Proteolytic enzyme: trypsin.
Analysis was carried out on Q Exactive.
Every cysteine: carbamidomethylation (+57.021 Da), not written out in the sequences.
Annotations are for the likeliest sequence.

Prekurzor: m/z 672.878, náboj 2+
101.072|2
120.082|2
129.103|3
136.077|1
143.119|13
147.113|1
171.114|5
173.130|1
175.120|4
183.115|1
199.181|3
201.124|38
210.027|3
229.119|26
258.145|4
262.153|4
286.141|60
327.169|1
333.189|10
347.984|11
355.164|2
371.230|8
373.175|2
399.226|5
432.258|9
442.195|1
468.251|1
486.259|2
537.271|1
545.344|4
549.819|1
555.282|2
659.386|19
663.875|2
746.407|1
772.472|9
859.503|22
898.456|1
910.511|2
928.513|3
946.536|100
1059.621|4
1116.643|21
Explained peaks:
m/z 175.120: y1+
m/z 262.153: y2+
m/z 333.189: y3+
m/z 432.258: y4+
m/z 545.344: y5+
m/z 659.386: y6+
m/z 772.472: y7+
m/z 859.503: y8+
m/z 946.536: y9+
m/z 1059.621: y10+
m/z 1116.643: y11+
m/z 229.119: b2+
m/z 286.141: b3+
m/z 399.226: b4+
m/z 486.259: b5+
m/z 549.819: y11-H2O++
m/z 468.251: b5-H2O+
m/z 555.282: b6-H2O+
m/z 201.124: a2+
m/z 258.145: a3+
m/z 371.230: a4+
m/z 663.875: prec-H2O++
m/z 143.119: internal-LG-CO
m/z 171.114: internal-LG
Candidate sequences: {"DLGISSINLVASR": 0.99}
Modified residues: none; Formula: C57H101N17O20; Measured neutral mass: 1343.741 Da; Residues the ladder does not order: D1-L2